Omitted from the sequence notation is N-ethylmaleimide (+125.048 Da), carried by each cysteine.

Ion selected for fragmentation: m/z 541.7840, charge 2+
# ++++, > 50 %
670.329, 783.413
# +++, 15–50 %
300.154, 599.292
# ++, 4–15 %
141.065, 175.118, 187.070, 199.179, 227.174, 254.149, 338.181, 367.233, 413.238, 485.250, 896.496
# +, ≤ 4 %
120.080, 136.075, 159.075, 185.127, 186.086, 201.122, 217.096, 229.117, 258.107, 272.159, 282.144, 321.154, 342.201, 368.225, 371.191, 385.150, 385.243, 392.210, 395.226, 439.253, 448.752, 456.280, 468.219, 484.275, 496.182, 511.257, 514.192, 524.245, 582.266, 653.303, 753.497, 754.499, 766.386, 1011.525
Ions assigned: [(175.12, "y1"), (338.18, "y2"), (485.25, "y3"), (599.29, "y4"), (670.33, "y5"), (783.41, "y6"), (392.21, "y6²⁺"), (896.50, "y7"), (448.75, "y7²⁺"), (1011.53, "y8"), (187.07, "b2"), (300.15, "b3"), (413.24, "b4"), (484.28, "b5"), (321.15, "y2-NH3"), (468.22, "y3-NH3"), (582.27, "y4-NH3"), (653.30, "y5-NH3"), (766.39, "y6-NH3"), (282.14, "b3-H2O"), (395.23, "b4-H2O"), (159.08, "a2"), (272.16, "a3"), (385.24, "a4"), (456.28, "a5"), (185.13, "int. LA"), (186.09, "int. AN"), (199.18, "int. LL-CO"), (201.12, "int. DL-CO"), (227.17, "int. LL"), (229.12, "int. DL"), (342.20, "int. DLL"), (120.08, "immonium F"), (136.08, "immonium Y")]
Proposed sequence: ADLLANFYR
Conf.: confident, 99%
Also possible: n/a
Chemical formula: C50H75N13O14
Mass error: -2.0 ppm
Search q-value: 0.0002
Measured neutral mass: 1081.553 Da

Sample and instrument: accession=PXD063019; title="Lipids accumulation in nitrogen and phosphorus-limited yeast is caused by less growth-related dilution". Organisms in this study: Yarrowia lipolytica and Rhodotorula toruloides. Sample conditions: strain: IFO0880; material: cells; method: label-free data-dependent acquisition, Orbitrap Fusion Lumos. The protein sample was treated with trypsin for digestion. Fragmentation technique: HCD.